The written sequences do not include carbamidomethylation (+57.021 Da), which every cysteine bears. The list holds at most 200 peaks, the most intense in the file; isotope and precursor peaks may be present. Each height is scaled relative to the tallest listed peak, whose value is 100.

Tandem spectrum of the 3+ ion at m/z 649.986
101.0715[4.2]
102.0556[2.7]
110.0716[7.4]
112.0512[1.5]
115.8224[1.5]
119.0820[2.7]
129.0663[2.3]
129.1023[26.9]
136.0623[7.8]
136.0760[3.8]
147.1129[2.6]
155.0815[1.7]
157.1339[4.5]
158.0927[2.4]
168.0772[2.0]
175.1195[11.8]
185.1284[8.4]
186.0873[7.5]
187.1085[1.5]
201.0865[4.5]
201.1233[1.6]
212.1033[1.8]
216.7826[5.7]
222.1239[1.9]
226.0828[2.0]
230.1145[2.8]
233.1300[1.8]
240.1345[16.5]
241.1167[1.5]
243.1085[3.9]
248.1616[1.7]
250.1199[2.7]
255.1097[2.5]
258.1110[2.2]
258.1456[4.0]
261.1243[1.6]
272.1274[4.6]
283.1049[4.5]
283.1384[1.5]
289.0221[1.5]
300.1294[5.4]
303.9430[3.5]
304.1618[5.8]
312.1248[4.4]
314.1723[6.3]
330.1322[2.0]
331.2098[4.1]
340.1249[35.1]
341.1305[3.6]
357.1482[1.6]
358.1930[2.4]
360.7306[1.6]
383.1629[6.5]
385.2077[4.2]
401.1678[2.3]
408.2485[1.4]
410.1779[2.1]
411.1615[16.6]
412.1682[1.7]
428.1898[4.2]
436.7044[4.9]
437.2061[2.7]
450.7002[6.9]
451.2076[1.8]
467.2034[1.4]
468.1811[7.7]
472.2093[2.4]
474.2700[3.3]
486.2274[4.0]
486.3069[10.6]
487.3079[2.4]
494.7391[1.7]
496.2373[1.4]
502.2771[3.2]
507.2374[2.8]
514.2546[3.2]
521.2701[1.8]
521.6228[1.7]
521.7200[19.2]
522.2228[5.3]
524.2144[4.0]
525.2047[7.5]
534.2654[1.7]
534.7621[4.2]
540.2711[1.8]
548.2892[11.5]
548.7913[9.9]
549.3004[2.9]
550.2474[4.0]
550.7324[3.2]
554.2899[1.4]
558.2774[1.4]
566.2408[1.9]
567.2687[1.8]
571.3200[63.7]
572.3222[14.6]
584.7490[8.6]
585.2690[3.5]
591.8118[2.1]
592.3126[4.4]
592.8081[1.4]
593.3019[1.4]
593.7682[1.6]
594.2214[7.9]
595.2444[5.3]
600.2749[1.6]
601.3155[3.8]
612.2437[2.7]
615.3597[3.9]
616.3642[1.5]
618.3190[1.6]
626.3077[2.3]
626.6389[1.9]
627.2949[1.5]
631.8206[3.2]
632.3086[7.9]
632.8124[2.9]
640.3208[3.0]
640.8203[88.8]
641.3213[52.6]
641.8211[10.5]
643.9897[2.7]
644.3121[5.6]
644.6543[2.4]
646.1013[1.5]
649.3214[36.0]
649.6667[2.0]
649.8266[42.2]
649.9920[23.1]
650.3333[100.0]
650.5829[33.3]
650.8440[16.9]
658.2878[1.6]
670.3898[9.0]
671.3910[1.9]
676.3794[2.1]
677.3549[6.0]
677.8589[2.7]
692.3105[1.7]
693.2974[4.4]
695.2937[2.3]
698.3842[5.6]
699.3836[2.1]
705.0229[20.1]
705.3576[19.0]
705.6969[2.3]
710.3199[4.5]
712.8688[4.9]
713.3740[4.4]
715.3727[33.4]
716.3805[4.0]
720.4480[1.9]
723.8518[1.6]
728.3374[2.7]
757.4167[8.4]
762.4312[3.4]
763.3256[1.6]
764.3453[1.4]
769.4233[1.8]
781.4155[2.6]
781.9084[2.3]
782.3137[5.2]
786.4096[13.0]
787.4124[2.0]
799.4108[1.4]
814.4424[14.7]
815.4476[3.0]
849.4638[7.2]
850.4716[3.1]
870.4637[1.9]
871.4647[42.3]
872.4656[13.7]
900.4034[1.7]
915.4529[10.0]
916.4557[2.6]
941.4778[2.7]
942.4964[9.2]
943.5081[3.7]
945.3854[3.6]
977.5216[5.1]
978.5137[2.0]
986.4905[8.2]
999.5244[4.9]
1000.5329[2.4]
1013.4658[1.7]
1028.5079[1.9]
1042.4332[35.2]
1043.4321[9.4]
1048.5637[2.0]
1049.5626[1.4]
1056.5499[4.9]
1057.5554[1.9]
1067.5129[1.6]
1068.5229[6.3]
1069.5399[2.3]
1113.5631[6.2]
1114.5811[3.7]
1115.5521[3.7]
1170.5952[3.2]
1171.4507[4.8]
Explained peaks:
- y1 +R, 175.12
- y4 +AQQ, 502.28
- y5 +L, 615.36
- y6 +F, 762.43
- y7 +S, 849.46
- y8 +Q, 977.52
- y9 +A, 1048.56
- y10^2 +H, 593.30
- y12^2 +PA, 677.35
- y13^2 +A, 712.87
- y14^2 +H, 781.42
- y17^3 +GEE, 626.31
- b2 +AG, 129.07
- b3 +E, 258.11
- b5 +EH, 524.21
- b6 +A, 595.24
- b7 +P, 692.31
- b8 +A, 763.33
- b9 +H, 900.40
- b9^2, 450.70
- b10^2 +A, 486.23
- b11^2 +Q, 550.25
- b12^2 +S, 593.77
- b14^2 +FL, 723.85
- y1-NH3, 158.09
- b12-H2O^2, 584.75
- b13-H2O^2, 658.29
- a2, 101.07
- a3, 230.11
- prec-H2O^3, 643.99
- prec-NH3^3, 644.31
- prec^3, 649.99
- Imm-E, 102.06
- Imm-H, 110.07
- y5 isotope, 616.36
- y17^3 isotope, 626.64
- y12^2 isotope, 677.86
- y13^2 isotope, 713.37
- y7 isotope, 850.47
- y9 isotope, 1049.56
Top hit: AGEEHAPAHAQSFLAQQR
Chance of being right: 90%
Formula: C83H126N28O27; Intensity explained: 12%; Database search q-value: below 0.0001; Source protein: Protein Hook homolog 2 (Hook2, Q7TMK6); Residues: 676-693; Observed mass: 1946.936 Da; Residues the ladder does not order: A15-Q17
Probable co-eluting peptide: VGNSGDAPELSPR/2 at m/z 649.82, with y6 698.38, y7 769.42, y9 941.48, y10 1028.51

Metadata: The sample was taken from Mus musculus. Sample details: genotype: wild type; health: healthy. Proteins were digested with trypsin. Acquisition: HCD on Q Exactive HF-X.